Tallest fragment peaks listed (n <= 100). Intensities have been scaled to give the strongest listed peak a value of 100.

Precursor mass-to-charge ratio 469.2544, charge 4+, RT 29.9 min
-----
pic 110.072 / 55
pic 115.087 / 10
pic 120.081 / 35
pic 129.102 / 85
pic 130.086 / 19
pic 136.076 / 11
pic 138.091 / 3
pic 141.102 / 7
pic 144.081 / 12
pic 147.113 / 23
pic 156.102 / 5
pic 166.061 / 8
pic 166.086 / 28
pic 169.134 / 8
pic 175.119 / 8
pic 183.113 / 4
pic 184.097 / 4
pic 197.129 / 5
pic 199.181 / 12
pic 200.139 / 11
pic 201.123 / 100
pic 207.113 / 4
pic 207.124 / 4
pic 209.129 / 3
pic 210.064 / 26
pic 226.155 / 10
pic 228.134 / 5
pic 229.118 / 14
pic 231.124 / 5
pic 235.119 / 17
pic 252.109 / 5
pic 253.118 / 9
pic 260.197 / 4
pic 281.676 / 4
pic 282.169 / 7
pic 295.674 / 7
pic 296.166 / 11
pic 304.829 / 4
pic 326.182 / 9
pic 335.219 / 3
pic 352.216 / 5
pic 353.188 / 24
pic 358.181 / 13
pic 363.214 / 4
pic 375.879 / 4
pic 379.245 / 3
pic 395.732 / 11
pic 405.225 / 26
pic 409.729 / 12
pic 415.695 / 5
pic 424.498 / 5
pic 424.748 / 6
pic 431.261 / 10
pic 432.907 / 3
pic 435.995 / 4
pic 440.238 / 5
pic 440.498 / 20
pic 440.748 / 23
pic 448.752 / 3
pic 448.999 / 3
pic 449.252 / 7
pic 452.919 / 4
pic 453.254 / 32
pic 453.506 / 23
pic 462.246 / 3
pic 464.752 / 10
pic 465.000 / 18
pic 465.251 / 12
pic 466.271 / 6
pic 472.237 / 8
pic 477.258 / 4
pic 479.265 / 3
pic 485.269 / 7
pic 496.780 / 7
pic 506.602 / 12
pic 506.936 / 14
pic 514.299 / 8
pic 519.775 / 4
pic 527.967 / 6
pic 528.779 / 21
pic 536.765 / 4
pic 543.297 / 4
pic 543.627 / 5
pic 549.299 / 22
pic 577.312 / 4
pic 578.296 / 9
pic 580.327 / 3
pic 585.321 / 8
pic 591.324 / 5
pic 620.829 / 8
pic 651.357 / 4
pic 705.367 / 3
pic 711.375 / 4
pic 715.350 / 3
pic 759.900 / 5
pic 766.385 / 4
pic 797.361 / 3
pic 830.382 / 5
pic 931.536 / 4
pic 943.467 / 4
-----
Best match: DIKPHNILIDHM(ox)GNIK (confidence 99%)
Calculated monoisotopic mass: 1872.9880 Da; Cleavages seen: 13 of 15; Protein: Serine/threonine-protein kinase PrkC (prkC, O34507); Location: 134-149; Order not shown by the fragments: P4-H5, G13-N14
Peaks accounted for: a2 (201.123), y1-H2O (129.102), Imm-H (110.072), prec-CH4SO⁴⁺ (453.254), b6²⁺ (353.188), prec-CH4SO⁴⁺ isotope (453.506), y15⁴⁺ isotope (440.748), y1 (147.113), y14³⁺ (549.299), y9²⁺ (528.779), y15⁴⁺ (440.498), y1-NH3 (130.086), prec-NH3⁴⁺ (465.000), PH internal (235.119), y13³⁺ isotope (506.936), b2 (229.118), y6²⁺ (358.181), prec-NH3⁴⁺ isotope (465.251), b7²⁺ (409.729), y13³⁺ (506.602), NI-CO internal (200.139), b5²⁺ (296.166), y4 (431.261), prec-H2O⁴⁺ (464.752), KP internal (226.155), y6-CH4SO²⁺ (326.182), y5 (578.296), b9-NH3²⁺ (514.299), y8²⁺ (472.237), y10²⁺ (585.321), y9-CH4SO²⁺ (496.780), b8²⁺ (466.271), y7 (830.382), b5 (591.324), NI internal (228.134), y8-CH4SO²⁺ (440.238), y7²⁺ (415.695), HN internal (252.109), y8 (943.467), KPH internal (363.214), PH-CO internal (207.124), KPHN internal (477.258), y7-CH4SO (766.385), y2 (260.197), b8 (931.536), y9-H2O²⁺ (519.775), y6-CH4SO (651.357), PHNI internal (462.246), y6 (715.350), b6 (705.367), b11³⁺ (432.907), b10²⁺ (580.327), LIDH internal (479.265)

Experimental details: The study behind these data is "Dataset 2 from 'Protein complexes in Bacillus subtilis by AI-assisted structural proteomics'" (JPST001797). Species sampled: Bacillus subtilis subsp. subtilis str. 168. The protein sample was treated with trypsin for digestion. The measurements were made on Q Exactive HF.